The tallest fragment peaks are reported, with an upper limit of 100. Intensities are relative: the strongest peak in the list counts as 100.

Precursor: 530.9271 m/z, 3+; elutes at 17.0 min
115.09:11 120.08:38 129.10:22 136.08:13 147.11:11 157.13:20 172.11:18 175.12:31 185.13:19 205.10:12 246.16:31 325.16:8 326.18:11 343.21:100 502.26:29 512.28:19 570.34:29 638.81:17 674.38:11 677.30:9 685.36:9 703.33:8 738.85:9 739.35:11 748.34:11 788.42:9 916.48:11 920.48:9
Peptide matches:
1. YTHQFASADNIPAR, 99%
Modifications: none
Molecular formula: C70H103N21O22
Explained intensity: 56%
Bonds covered: 7 of 13
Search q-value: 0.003
Fragment matches:
- 120.08: immonium F
- 136.08: immonium Y
- 172.11: y3²⁺
- 175.12: y1
- 246.16: y2
- 326.18: y3-NH3
- 343.21: y3
- 570.34: y5
- 677.30: b5
- 685.36: y6
- 748.34: b6

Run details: Recorded for this sample: material: biological traces on historical clothing; extract: SDS-PAGE single band, trypsin digest. Digestion was done with trypsin. Mass spectrometer: Orbitrap Astral.